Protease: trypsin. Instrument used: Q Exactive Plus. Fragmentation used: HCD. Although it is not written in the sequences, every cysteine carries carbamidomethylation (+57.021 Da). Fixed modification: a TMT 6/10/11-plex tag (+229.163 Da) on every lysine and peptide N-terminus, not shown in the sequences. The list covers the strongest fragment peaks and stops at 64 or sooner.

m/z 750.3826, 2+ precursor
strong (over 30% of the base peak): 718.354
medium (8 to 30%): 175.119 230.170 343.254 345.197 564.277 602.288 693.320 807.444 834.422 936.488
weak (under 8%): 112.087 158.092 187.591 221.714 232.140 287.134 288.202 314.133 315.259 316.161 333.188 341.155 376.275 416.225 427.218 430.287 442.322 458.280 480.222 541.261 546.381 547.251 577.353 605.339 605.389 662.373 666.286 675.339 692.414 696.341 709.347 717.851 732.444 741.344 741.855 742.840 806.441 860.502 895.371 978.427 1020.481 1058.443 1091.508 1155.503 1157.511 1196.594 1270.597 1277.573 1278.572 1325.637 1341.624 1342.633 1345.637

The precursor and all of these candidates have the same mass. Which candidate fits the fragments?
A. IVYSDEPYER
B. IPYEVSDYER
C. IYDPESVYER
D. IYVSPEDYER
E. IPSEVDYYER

A

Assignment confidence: secure, 99%
What each peak is: y5+ 693.320; cleaved tag 230.170; b5+ 807.444; y4+ 564.277; y1+ 175.119; b1+ 343.254; b6+ 936.488; b2+ 442.322; y9+ 1157.511; a1+ 315.259; y1-NH3+ 158.092; y8+ 1058.443; y4-NH3+ 547.251; y7+ 895.371; b3+ 605.389; b9+ 1325.637; y2-NH3+ 287.134; b4+ 692.414; b8+ 1196.594; R-NH3 immonium 112.087
Likely interfering peptide: DLFGGDGEM[+15.9949]TGR [z=2] - y2+ 232.140; y3+ 333.188; b2+ 458.280; y4+ 480.222; b4+ 662.373; y6+ 666.286; b6+ 834.422; b8+ 1020.481; y11+ 1155.503